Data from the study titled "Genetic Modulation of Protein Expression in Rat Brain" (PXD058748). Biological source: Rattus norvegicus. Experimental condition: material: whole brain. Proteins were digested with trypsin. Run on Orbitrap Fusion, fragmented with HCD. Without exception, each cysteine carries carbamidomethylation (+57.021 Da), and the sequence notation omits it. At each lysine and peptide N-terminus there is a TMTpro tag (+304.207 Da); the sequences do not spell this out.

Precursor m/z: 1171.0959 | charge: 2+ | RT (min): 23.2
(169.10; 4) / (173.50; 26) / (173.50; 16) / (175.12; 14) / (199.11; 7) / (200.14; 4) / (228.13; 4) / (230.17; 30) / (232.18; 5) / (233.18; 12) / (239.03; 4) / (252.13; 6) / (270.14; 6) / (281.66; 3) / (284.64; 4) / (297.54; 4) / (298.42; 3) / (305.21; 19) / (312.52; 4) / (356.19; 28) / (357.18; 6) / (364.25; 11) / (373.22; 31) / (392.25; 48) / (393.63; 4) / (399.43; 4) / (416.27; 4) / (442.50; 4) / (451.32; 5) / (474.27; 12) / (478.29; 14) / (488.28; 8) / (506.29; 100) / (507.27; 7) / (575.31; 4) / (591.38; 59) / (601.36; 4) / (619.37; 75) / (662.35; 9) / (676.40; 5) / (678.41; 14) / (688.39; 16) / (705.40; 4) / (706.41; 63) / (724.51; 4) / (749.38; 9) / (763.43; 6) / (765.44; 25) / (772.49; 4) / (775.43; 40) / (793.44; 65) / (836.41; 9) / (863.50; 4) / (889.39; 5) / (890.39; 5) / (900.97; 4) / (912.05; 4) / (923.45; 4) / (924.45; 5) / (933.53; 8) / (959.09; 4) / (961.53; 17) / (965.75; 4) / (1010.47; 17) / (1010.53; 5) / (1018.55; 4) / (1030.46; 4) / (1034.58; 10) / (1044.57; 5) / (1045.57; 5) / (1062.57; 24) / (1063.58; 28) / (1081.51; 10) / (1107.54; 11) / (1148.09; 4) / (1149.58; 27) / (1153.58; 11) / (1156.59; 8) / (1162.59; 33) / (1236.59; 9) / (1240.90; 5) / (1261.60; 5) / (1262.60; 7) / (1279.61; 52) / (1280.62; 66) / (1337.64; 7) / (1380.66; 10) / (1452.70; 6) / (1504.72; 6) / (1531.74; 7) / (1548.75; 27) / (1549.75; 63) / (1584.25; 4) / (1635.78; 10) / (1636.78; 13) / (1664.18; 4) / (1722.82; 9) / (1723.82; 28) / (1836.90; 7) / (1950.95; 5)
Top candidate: SNISSPATPTASSSSSTTPTR
Assignment confidence: high
Next best: nothing close
Elemental formula: C89[13C]7H162N26[15N]2O39
Calculated mass: 2340.1730 Da
Error: +1.8 ppm
Intensity explained: 72%
Bonds covered: 17 of 20
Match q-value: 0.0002
Measured neutral mass: 2340.177 Da
Order not shown by the fragments: P6-A7, P9-T10, P19-T20
Peak annotations: y1 = 175.12; y3 = 373.22; y4 = 474.27; y5 = 575.31; y6 = 662.35; y7 = 749.38; y8 = 836.41; y9 = 923.45; y10 = 1010.47; y11 = 1081.51; y13 = 1279.61; y14 = 1380.66; y16 = 1548.75; y17 = 1635.78; y18 = 1722.82; b1 = 392.25; b2 = 506.29; b3 = 619.37; b4 = 706.41; b5 = 793.44; b7 = 961.53; b8 = 1062.57; y3-NH3 = 356.19; y13-H2O = 1261.60; b2-H2O = 488.28; b3-H2O = 601.36; b4-H2O = 688.39; b5-H2O = 775.43; b8-H2O = 1044.57; b18-H2O = 1950.95; a1 = 364.25; a2 = 478.29; a3 = 591.38; a4 = 678.41; a5 = 765.44; a7 = 933.53; a8 = 1034.58; p-NH3++ = 1162.59; int PA = 169.10; int TP = 199.11; int NI-CO = 200.14; int NI = 228.13; int PAT-H2O = 252.13; int PAT = 270.14; int SPAT = 357.18; tag ion = 305.21; b8-H2O isotope = 1045.57; b8 isotope = 1063.58; y13-H2O isotope = 1262.60; y13 isotope = 1280.62; y17 isotope = 1636.78